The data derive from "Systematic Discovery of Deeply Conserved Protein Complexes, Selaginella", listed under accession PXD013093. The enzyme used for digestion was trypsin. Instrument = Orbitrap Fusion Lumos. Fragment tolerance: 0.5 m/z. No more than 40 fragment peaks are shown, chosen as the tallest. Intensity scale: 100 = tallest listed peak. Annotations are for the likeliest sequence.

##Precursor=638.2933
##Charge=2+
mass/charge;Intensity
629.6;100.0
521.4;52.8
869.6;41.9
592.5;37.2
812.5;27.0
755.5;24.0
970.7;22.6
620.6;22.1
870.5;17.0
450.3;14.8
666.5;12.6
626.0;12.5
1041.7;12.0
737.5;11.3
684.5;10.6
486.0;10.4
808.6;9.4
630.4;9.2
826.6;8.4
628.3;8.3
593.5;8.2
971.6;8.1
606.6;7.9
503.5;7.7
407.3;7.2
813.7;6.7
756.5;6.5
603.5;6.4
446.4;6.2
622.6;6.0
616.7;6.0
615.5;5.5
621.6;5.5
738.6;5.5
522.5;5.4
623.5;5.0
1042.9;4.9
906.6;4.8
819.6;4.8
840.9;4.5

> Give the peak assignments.
450.3 (y3), 521.4 (y4), 592.5 (y5), 812.5 (y7), 869.6 (y8), 970.7 (y9), 486.0 (y9²⁺), 1041.7 (y10), 407.3 (b4), 684.5 (b7), 826.6 (b9), 446.4 (b5-H2O), 666.5 (b7-H2O), 737.5 (b8-H2O), 808.6 (b9-H2O), 755.5 (y6 or b8), 629.6 (precursor-H2O²⁺), 522.5 (y4 M+1), 593.5 (y5 M+1), 813.7 (y7 M+1), 870.5 (y8 M+1), 971.6 (y9 M+1), 1042.9 (y10 M+1)

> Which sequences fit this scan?
SFATGGYAAM(+15.99)QR
Match confidence: 99%

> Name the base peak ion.
m/z 629.6 is labelled precursor-H2O²⁺, which refers to the whole peptide after loss of water.

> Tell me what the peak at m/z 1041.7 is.
Peak at m/z 1041.7, assigned y10: the last 10 residues (ATGGYAAMQR), charge 1+.